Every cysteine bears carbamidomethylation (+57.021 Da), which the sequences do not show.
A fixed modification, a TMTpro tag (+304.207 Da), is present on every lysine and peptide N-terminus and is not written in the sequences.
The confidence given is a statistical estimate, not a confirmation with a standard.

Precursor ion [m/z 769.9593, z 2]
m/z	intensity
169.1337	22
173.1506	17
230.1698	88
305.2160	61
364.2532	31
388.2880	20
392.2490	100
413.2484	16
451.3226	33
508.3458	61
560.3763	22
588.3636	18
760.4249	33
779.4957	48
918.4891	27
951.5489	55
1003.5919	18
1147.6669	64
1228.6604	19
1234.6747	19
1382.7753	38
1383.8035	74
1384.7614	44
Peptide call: SPVGDTGLGK, probability 99%
Modified residues: only the fixed ones
Chemical formula: C55[13C]14H117N13[15N]4O21
Theoretical neutral mass: 1537.8961 Da
Error: +5.2 ppm
Explained intensity: 60%
Cleavages seen: 6 of 9
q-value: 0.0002
Source protein: 182 kDa tankyrase-1-binding protein (Tnks1bp1, P58871)
Species: Mus musculus
Order taken from the database: P2-V3, G4-D5, T6-G7
Matched peaks:
| m/z | ion |
|---|---|
| 392.2490 | b1 |
| 1147.6669 | y9 |
| 305.2160 | intact tag |
| 508.3458 | y2 |
| 951.5489 | y7 |
| 779.4957 | y5 |
| 451.3226 | y1 |
| 760.4249 | b5 |
| 364.2532 | a1 |
| 918.4891 | b7 |
| 560.3763 | a3 |
| 588.3636 | b3 |

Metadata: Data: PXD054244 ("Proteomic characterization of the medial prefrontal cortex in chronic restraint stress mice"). The material is from Mus musculus. Conditions of this sample: material: medial prefrontal cortex. Digestion: trypsin. These spectra were measured on Orbitrap Fusion Lumos.